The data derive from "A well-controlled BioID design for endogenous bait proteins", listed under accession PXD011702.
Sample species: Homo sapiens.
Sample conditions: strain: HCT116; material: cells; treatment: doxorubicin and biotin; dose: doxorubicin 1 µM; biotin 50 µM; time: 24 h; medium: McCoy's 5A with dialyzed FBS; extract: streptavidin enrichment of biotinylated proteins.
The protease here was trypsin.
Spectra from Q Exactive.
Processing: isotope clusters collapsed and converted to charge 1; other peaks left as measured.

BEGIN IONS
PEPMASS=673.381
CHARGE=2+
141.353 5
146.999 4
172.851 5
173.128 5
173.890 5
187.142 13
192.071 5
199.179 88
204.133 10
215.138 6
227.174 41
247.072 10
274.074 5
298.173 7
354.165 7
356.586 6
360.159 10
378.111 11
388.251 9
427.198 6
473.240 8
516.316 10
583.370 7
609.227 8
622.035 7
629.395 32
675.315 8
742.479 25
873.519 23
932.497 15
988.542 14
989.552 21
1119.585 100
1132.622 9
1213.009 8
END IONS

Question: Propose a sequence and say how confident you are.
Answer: LIMDMILQALGK
Estimated confidence: 0.99

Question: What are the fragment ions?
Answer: 204.133 is y2 | 388.251 is y4 | 516.316 is y5 | 629.395 is y6 | 742.479 is y7 | 873.519 is y8 | 988.542 is y9 | 1119.585 is y10 | 227.174 is b2 | 473.240 is b4 | 199.179 is a2 | 247.072 is MD internal | 360.159 is IMD internal | 378.111 is MDM internal